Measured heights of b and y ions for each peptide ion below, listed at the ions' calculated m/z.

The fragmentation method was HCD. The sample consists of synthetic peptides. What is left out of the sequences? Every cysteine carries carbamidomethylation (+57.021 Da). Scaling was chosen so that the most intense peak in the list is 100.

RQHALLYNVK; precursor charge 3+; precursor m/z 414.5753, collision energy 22
147.113 15 y1
211.617 51 b3^2
246.181 5 y2
247.135 100 b4^2
285.167 6 b2
303.677 58 b5^2
318.689 5 y5^2
360.224 31 y3
375.231 6 y6^2
410.750 6 y7^2
422.226 71 b3
441.751 13 b7^2
479.279 5 y8^2
493.263 35 b4
498.772 42 b8^2
523.287 39 y4
548.307 8 b9^2
606.347 12 b5
636.372 65 y5
719.431 4 b6
749.456 38 y6
820.493 9 y7
882.494 2 b7
996.537 3 b8

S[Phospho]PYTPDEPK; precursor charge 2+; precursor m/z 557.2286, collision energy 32
147.113 5 y1
244.166 56 y2
265.058 2 b2
293.148 2 y5^2
343.671 1 y6^2
373.208 7 y3
428.122 7 b3
473.729 14 y8^2
488.235 7 y4
529.169 2 b4
585.288 64 y5
686.336 100 y6
849.399 22 y7
946.452 4 y8

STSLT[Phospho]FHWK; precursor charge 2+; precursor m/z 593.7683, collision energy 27
147.113 21 y1
189.087 80 b2
276.119 14 b3
333.192 57 y2
389.203 4 b4
456.212 5 y6^2
470.251 32 y3
499.728 85 y7^2
550.252 30 y8^2
617.319 42 y4
798.333 27 y5
854.344 15 b7
911.418 19 y6
998.450 100 y7
1040.424 7 b8